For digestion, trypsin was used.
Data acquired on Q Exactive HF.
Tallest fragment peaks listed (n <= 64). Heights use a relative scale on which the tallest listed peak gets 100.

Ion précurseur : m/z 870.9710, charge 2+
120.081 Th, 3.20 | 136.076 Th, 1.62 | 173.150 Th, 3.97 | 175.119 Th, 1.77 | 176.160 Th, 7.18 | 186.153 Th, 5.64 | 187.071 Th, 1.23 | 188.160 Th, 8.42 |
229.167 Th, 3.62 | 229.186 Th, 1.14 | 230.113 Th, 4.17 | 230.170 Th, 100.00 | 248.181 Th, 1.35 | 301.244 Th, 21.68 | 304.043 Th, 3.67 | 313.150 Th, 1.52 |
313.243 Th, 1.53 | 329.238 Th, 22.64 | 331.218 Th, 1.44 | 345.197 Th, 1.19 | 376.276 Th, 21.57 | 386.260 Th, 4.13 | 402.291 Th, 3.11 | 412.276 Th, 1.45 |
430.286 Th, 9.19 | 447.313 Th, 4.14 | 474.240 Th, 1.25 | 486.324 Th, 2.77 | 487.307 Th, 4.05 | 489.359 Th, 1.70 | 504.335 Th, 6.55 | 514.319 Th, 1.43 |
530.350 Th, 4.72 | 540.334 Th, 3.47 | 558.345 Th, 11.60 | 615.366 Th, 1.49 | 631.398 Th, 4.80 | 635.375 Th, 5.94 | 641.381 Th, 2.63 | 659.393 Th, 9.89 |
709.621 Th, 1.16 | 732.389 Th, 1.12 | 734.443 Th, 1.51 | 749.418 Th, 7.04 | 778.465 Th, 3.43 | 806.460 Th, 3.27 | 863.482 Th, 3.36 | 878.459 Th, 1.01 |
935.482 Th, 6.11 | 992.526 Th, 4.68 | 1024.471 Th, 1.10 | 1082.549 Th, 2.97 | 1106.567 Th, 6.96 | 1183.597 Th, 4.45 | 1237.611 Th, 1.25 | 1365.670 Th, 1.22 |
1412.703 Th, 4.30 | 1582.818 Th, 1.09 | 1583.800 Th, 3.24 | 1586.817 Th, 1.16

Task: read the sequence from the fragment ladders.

Precursor m/z = 870.9710, charge = 2+, neutral mass = 1739.927 Da.

Reading the y ions from the C-terminus, with water plus a proton (19.018) as the start:
y1 376.276: +357.258 = K(+229.16)
y2 504.335: +128.059 = Q
y3 635.375: +131.040 = M
y4 749.418: +114.043 = N
y5 878.459: +129.041 = E
y6 935.482: +57.023 = G
y7 1082.549: +147.067 = F
y8 1183.597: +101.048 = T
y10 1412.703: +229.106 = a mass that would fit Q + T
Beyond the last y ion, up to the whole peptide (MH+): 328.23 = V with the terminal +229.16

b series, N-terminal residue first, counted from a proton (1.007):
b1 329.238: +328.231 = V with the terminal +229.16
b2 430.286: +101.048 = T
b3 558.345: +128.059 = Q
b4 659.393: +101.048 = T
b5 806.460: +147.067 = F
b6 863.482: +57.022 = G
b7 992.526: +129.044 = E
b8 1106.567: +114.041 = N
b9 1237.611: +131.044 = M
b10 1365.670: +128.059 = Q
Difference between MH+ less water and the last b ion: 357.25 = K(+229.16)

[TMT6plex]-VTQTFGENMQK[TMT6plex], calculated mass 1739.928 Da, is the peptide that was matched.

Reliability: almost certain, 99%
Fragment matches:
- y1, 376.276
- y2, 504.335
- y3, 635.375
- y4, 749.418
- y5, 878.459
- y6, 935.482
- y7, 1082.549
- y8, 1183.597
- y10, 1412.703
- b1, 329.238
- b2, 430.286
- b3, 558.345
- b4, 659.393
- b5, 806.460
- b6, 863.482
- b7, 992.526
- b8, 1106.567
- b9, 1237.611
- b10, 1365.670
- y2-H2O, 486.324
- y2-NH3, 487.307
- y4-NH3, 732.389
- b2-H2O, 412.276
- b3-H2O, 540.334
- b4-H2O, 641.381
- a1, 301.244
- a2, 402.291
- a3, 530.350
- a4, 631.398
- a5, 778.465
- GE internal, 187.071
- TQ internal, 230.113
- imm F, 120.081
- tag ion, 230.170